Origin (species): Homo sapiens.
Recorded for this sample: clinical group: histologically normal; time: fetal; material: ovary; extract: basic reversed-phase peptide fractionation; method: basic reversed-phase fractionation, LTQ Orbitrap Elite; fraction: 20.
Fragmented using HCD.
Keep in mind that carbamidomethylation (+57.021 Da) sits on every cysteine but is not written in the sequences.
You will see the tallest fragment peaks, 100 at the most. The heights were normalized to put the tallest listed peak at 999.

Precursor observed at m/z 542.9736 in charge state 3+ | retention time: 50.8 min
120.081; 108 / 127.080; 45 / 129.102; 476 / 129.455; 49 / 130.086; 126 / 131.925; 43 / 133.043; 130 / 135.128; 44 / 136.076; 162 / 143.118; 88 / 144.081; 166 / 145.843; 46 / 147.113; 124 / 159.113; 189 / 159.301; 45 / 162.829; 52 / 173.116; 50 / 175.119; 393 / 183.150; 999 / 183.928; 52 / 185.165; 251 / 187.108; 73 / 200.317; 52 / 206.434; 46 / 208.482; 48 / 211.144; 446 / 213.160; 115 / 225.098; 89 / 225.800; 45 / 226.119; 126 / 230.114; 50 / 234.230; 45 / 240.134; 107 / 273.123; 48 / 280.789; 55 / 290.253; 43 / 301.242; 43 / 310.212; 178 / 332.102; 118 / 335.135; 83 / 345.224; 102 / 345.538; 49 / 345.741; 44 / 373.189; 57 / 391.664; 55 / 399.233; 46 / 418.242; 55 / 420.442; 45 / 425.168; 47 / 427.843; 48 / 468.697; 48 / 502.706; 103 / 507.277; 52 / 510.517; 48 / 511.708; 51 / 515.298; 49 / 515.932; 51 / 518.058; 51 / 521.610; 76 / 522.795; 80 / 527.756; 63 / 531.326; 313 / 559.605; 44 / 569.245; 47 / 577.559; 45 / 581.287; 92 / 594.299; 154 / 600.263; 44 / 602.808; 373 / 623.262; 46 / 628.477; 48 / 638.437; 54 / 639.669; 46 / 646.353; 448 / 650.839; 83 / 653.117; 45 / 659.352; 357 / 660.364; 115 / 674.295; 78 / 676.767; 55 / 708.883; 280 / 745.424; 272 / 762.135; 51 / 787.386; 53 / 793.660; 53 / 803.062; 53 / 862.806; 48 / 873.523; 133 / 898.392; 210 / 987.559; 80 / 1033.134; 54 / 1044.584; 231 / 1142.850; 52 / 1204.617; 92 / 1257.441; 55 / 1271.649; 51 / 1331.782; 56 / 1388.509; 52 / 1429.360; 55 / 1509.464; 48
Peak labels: y1 +R at 175.12 | y3 +KD at 418.24 | y4 +I at 531.33 | y5 +D at 646.35 | y6 +V at 745.42 | y7 +K at 873.52 | y8 +N at 987.56 | y9 +G at 1044.58 | y9^2 at 522.80 | y10 +C at 1204.62 | y10^2 at 602.81 | y11^2 +L at 659.35 | y12^2 +V at 708.88 | b2 +PI at 211.14 | b3 +V at 310.21 | y2-NH3 at 273.12 | y10-NH3^2 at 594.30 | y11-NH3^2 at 650.84 | a2 at 183.15 | internal-IV-CO at 185.17 | internal-IV at 213.16 | internal-CGN at 332.10 | internal-VLC at 373.19 | internal-GNKV at 399.23 | Imm-C(cam) at 133.04
Candidate peptides:
  PIVLCGNKVDIKDR | almost certain, 99%
PTMs: only the fixed ones
Precursor error: +4.1 ppm
Matched intensity: 51%
Bond coverage: 11 of 13
Protein match: GTP-binding nuclear protein Ran (RAN, P62826)
Location: 116-129
Measured neutral mass: 1625.899 Da